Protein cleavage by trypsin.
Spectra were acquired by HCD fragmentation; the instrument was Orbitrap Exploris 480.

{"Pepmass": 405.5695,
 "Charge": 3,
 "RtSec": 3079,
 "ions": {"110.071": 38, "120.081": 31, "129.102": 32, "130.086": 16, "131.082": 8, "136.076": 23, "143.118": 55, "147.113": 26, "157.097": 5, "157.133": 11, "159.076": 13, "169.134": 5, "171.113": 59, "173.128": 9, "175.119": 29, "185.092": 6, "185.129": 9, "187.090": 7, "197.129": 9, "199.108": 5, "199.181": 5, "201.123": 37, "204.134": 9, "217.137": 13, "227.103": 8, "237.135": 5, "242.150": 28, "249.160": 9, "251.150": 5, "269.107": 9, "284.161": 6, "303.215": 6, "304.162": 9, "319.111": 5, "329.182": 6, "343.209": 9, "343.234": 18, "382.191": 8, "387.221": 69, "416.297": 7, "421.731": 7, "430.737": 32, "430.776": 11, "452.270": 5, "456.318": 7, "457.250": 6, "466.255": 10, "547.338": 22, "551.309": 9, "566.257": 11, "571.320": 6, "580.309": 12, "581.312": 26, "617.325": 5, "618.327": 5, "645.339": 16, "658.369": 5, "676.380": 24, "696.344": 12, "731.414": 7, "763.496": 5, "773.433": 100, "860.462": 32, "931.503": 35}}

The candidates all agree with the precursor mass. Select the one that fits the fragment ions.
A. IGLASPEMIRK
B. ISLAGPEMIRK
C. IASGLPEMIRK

The peptide is IGLASPEMIRK (A).

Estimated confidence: 99%
What each peak is: 129.102 -> y1-H2O, 130.086 -> y1-NH3, 131.082 -> int AS-CO, 143.118 -> a2, 147.113 -> y1, 157.097 -> int SP-CO, 157.133 -> int LA-CO, 159.076 -> int AS, 171.113 -> b2, 185.092 -> int SP, 185.129 -> int LA, 199.108 -> int PE-CO, 227.103 -> int PE, 242.150 -> int GLA, 303.215 -> y2, 329.182 -> int GLAS, 387.221 -> y6++, 416.297 -> y3, 421.731 -> y7-H2O++, 430.737 -> y7++, 457.250 -> y8-H2O++, 466.255 -> y8++, 547.338 -> y4, 551.309 -> y10++, 658.369 -> y5-H2O, 676.380 -> y5, 773.433 -> y6, 860.462 -> y7, 931.503 -> y8